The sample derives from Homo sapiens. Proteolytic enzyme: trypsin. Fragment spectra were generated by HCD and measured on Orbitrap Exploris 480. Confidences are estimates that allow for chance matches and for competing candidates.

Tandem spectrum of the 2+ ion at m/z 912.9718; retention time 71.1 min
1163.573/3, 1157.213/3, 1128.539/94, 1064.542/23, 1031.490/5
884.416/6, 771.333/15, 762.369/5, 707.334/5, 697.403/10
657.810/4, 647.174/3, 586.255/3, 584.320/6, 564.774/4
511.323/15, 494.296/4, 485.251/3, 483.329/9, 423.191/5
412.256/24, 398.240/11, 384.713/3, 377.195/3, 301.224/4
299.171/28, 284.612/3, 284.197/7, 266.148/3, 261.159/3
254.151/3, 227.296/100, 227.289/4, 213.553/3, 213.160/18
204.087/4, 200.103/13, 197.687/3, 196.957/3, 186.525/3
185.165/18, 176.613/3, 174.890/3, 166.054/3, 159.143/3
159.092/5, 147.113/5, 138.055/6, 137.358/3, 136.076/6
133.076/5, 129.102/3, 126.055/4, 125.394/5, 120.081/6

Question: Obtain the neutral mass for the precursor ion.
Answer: The expression (m/z − 1.00728) × 2 evaluates to 1823.929 Da.

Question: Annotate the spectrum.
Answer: 120.081 is immonium F, 129.102 is y1-18, 136.076 is immonium Y, 147.113 is y1, 159.092 is immonium W, 185.165 is a2, 200.103 is int(AQ), 213.160 is b2, 261.159 is int(FL), 284.197 is b3, 299.171 is int(VAQ), 398.240 is int(VAQV), 412.256 is b4, 423.191 is y3, 483.329 is a5, 485.251 is int(AQVW), 494.296 is b5-17, 511.323 is b5, 564.774 is y9(2+), 586.255 is y4, 657.810 is y10(2+), 697.403 is b6, 707.334 is y6-64, 762.369 is y12-18(2+), 771.333 is y6, 884.416 is y7, 1031.490 is y8, 1064.542 is y9-64, 1128.539 is y9

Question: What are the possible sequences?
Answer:
1. IVAQVWPFLGQYM[Oxidation]EK (confidence 99%)

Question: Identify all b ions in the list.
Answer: b2, b3, b4, b5 and b6.

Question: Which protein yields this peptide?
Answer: Extended synaptotagmin-1 (ESYT1, Q9BSJ8), residues 145 to 159.

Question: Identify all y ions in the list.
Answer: y1, y3, y4, y6, y7, y8, y9 and y10.

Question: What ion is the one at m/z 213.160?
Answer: The peak at m/z 213.160 is assigned to b2, which represents the first 2 residues (IV), charge 1+.